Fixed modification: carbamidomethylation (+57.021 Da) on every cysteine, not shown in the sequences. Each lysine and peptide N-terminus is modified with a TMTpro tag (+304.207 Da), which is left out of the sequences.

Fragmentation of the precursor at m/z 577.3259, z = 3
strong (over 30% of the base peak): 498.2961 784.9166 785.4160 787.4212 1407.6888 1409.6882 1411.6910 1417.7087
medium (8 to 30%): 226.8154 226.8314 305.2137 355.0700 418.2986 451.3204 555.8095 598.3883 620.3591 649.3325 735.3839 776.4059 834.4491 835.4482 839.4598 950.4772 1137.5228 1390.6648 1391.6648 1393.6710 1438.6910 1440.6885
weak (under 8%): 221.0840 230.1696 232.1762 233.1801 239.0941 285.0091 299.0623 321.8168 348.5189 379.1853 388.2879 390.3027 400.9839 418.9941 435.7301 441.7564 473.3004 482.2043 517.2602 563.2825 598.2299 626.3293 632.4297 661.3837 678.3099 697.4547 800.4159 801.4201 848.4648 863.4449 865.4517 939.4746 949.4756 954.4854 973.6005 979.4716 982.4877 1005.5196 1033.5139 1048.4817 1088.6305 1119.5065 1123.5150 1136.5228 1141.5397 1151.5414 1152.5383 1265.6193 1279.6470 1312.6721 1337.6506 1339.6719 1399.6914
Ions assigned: no assignments
Leading candidate: not identified
Measured neutral mass: 1728.956 Da

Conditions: The protease used was trypsin. Acquired on Orbitrap Fusion Lumos.